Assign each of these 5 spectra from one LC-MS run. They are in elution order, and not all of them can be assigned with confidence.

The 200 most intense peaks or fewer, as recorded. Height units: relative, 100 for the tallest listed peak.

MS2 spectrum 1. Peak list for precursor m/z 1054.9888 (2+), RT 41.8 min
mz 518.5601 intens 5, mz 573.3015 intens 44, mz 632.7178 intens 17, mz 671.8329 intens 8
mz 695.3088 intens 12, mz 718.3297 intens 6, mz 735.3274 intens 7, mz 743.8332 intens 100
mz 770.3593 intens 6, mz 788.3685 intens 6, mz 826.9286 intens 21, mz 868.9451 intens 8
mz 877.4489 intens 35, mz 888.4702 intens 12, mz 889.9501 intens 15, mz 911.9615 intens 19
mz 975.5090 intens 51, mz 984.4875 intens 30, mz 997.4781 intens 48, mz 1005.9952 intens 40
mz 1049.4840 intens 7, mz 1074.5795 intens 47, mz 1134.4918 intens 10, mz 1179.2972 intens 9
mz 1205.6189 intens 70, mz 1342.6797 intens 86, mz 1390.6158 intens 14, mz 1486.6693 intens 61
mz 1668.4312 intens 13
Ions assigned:
y5: 573.3015
y8: 888.4702
y9: 975.5090
y10: 1074.5795
y11: 1205.6189
y12: 1342.6797
y15 2+: 826.9286
y16 2+: 877.4489
y16-NH3 2+: 868.9451
y17-H3PO4 2+: 911.9615
p-H3PO4 2+: 1005.9952
Peptide: STS(ph)TPNVHMVSTTLPVDSR
How sure: leaning
Lower-ranked matches: S(ph)TSTPNVHMVSTTLPVDSR (doubtful); STST(ph)PNVHMVSTTLPVDSR (doubtful)
From protein: RAF proto-oncogene serine/threonine-protein kinase (RAF1, P04049)

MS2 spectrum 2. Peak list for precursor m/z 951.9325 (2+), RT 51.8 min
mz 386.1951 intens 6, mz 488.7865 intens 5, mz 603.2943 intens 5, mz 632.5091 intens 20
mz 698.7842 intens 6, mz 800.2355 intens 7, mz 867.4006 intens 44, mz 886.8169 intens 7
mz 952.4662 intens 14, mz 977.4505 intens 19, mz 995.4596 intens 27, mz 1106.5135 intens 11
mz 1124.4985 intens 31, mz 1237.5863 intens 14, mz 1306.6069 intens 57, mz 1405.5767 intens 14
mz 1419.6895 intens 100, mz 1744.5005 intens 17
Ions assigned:
y8: 867.4006
y9: 995.4596
y10: 1124.4985
y11: 1237.5863
y9-H2O: 977.4505
y12-H3PO4: 1306.6069
y13-H3PO4: 1419.6895
Peptide: SGLQLS(ph)LEQGTGENSFR
How sure: fairly confident
Lower-ranked matches: none close
Modified residues: phosphorylation on S6; Calculated mass: 1901.8520 Da; Precursor mass error: -0.8 ppm; From protein: Nuclear autoantigen Sp-100 (SP100, P23497)

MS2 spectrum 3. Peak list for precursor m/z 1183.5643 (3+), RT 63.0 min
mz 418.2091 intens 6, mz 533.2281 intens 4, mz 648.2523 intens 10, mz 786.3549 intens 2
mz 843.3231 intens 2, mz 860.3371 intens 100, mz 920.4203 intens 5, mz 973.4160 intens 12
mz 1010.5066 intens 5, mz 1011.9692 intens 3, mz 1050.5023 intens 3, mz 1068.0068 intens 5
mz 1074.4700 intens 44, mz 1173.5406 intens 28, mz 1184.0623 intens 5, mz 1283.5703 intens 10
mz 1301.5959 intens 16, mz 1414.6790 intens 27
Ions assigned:
y3: 418.2091
y4: 533.2281
y5: 648.2523
y7: 860.3371
y8: 973.4160
y9: 1074.4700
y10: 1173.5406
y11: 1301.5959
y12: 1414.6790
b8: 920.4203
b20 2+: 1068.0068
y7-NH3: 843.3231
y11-H2O: 1283.5703
Peptide: KINSS(ph)PNVNTTASGVEDLNIIQVTIPDDDNER
How sure: leaning
Lower-ranked matches: KINS(ph)SPNVNTTASGVEDLNIIQVTIPDDDNER (doubtful)
From protein: General transcription factor II-I (GTF2I, P78347)

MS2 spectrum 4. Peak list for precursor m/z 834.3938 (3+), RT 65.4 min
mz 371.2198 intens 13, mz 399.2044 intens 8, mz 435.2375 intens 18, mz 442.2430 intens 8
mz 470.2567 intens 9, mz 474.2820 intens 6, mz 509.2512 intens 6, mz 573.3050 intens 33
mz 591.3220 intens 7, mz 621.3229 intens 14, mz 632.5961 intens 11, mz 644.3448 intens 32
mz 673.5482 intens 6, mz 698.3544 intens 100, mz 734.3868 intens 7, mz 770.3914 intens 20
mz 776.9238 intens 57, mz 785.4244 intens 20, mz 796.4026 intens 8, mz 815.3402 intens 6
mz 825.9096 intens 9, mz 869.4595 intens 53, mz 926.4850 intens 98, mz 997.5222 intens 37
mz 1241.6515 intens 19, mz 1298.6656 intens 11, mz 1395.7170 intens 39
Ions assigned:
y5: 573.3050
y6: 644.3448
y8: 869.4595
y8 2+: 435.2375
y9: 926.4850
y10: 997.5222
y12: 1241.6515
y12 2+: 621.3229
y13: 1298.6656
y14: 1395.7170
y14 2+: 698.3544
b6-H3PO4: 591.3220
internal-PGPF: 399.2044
Peptide: (ac)-ST(ph)PPLAASGMAPGPFAGPQAQQAAR
How sure: tentative
Lower-ranked matches: (ac)-S(ph)TPPLAASGMAPGPFAGPQAQQAAR (doubtful); (ac)-STPPLAAS(ph)GMAPGPFAGPQAQQAAR (doubtful)
From protein: Mediator of RNA polymerase II transcription subunit 30 (MED30, Q96HR3)

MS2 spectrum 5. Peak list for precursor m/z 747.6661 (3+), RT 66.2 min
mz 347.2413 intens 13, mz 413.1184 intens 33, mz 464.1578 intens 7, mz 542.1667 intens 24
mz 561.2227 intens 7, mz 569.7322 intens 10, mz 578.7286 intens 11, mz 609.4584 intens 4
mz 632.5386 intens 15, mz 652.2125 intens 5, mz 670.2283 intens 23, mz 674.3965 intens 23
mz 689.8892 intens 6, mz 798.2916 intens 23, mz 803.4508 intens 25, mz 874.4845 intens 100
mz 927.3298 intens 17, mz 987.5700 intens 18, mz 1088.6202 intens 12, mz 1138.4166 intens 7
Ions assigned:
y7: 803.4508
y8: 874.4845
y9: 987.5700
y10: 1088.6202
b5-H3PO4: 542.1667
b6-H3PO4: 670.2283
b7-H3PO4: 798.2916
b8-H3PO4: 927.3298
Peptide: (ac)-S(ph)GEDEQQEQTIAEDLVVTK
How sure: confident
Lower-ranked matches: none close
Modified residues: acetylation on the N-terminus and phosphorylation on S1; Calculated mass: 2239.9733 Da; Precursor mass error: +1.4 ppm; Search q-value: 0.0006; From protein: Proliferation-associated protein 2G4 (PA2G4, Q9UQ80)

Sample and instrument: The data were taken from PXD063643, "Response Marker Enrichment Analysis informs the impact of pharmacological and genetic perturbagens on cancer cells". Species sampled: Homo sapiens. Sample conditions: strain: HL-60; material: acute myeloid leukaemia cell line cells; health: acute myeloid leukaemia; treatment: cytarabine; dose: 2 µM; time: 6 h; extract: phosphopeptide enrichment (TiO2). Proteolysis was carried out with trypsin. Source instrument: Q Exactive.